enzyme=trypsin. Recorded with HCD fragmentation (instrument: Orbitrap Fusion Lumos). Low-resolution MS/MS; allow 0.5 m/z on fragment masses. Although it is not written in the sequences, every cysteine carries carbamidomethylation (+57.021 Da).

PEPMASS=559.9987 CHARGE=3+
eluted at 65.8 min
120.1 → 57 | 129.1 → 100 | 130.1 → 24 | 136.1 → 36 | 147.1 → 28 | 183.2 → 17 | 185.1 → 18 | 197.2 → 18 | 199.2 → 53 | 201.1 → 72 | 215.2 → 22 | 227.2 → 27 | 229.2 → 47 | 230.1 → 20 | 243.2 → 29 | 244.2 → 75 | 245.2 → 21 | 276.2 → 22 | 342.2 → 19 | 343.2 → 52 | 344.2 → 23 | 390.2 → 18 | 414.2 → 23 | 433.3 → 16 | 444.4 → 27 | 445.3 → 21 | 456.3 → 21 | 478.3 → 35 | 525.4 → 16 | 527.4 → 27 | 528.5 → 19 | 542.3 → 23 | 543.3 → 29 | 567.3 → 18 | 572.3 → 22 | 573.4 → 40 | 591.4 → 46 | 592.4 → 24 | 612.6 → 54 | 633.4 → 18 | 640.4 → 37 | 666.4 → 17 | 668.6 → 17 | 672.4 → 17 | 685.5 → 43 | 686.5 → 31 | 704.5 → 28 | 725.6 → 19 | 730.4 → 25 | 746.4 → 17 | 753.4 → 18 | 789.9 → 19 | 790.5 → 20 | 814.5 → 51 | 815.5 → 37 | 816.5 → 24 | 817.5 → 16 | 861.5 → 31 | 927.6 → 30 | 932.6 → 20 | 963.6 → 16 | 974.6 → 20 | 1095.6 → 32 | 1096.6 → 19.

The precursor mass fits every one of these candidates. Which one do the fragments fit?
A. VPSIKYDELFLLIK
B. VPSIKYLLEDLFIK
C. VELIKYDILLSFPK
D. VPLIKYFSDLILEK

VELIKYDILLSFPK, option C. Number of matched b and y ions: 8 for A, 5 for B, 17 for C and 7 for D.

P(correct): 99%
Interpreted peaks:
  120.1 imm. F
  129.1 y1-H2O
  136.1 imm. Y
  147.1 y1
  201.1 a2
  227.2 y2-NH3
  229.2 b2
  244.2 y2
  342.2 b3
  478.3 y4
  527.4 y13+++
  573.4 y5-H2O
  591.4 y5
  612.6 y10++
  704.5 y6
  725.6 y12++
  746.4 b6
  789.9 y13++
  861.5 b7
  932.6 y8
  974.6 b8
  1095.6 y9
  1096.6 y9 isotope